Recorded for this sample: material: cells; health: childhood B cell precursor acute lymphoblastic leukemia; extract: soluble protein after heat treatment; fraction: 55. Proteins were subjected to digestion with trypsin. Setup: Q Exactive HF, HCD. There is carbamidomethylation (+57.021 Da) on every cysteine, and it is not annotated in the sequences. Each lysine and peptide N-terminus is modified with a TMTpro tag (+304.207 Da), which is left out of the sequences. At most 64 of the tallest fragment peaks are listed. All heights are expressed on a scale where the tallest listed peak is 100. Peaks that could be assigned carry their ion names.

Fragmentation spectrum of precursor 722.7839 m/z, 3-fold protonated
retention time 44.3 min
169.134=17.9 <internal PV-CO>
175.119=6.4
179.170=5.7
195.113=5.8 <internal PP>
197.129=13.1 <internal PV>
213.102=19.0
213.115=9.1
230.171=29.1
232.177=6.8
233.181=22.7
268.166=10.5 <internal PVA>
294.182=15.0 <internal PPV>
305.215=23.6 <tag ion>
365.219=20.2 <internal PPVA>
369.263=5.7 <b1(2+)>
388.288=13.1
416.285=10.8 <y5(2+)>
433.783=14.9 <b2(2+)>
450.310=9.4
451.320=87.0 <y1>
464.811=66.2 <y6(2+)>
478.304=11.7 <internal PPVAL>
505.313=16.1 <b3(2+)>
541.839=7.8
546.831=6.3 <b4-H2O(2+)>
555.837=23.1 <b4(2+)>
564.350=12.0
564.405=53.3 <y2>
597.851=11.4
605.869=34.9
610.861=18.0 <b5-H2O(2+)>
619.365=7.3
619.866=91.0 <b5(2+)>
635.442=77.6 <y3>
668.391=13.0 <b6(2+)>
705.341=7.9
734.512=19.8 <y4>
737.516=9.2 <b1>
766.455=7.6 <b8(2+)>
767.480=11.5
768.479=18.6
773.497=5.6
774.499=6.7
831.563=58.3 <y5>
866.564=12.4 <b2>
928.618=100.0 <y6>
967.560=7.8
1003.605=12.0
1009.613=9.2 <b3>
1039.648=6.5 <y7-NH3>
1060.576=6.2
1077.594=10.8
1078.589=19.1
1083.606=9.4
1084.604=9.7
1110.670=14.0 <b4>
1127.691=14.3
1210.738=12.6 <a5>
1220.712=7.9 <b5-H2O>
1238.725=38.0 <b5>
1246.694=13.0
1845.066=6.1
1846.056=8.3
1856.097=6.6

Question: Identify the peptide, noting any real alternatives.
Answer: KEE[Methyl]TQPPVALK 0.90

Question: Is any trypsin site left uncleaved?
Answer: Yes, 1; the enzyme did not cut after K1.